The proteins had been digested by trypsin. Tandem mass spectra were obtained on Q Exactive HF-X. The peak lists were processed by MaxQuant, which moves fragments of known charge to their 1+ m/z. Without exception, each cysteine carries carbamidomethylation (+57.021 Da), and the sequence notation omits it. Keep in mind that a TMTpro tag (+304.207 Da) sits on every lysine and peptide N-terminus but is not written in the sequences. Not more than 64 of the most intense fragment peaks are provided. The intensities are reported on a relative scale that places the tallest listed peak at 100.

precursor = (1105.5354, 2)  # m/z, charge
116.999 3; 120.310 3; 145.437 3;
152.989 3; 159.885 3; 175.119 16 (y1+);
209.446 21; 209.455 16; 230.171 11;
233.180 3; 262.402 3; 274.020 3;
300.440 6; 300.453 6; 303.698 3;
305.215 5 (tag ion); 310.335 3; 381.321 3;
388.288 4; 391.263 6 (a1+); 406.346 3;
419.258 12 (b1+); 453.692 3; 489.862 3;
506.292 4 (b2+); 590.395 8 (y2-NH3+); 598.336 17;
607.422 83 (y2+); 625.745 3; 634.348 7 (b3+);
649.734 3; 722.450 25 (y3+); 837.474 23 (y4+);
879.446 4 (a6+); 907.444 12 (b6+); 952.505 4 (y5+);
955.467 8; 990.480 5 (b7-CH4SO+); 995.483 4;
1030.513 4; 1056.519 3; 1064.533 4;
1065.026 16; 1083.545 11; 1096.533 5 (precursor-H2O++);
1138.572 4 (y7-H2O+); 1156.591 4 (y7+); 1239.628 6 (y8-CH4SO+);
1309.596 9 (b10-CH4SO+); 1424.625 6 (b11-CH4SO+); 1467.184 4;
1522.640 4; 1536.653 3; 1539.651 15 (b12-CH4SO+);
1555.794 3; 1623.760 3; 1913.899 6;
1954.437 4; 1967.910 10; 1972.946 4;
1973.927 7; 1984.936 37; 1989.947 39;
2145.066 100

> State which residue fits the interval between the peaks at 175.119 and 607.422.
For a gap of 432.303, the match is lysine (K) with a TMTpro tag, with residue mass 432.302.

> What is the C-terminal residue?
Arginine, R.

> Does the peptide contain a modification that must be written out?
Yes, modified as follows: oxidation on M7.

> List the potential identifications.
NSQGSEM(+15.99)FGDDDKR
Certainty: 0.99

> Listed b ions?
b1, b2, b3 and b6.

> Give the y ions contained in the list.
y1, y2, y3, y4, y5 and y7.

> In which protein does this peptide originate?
Desmoplakin (DSP, P15924), residues 593 to 606.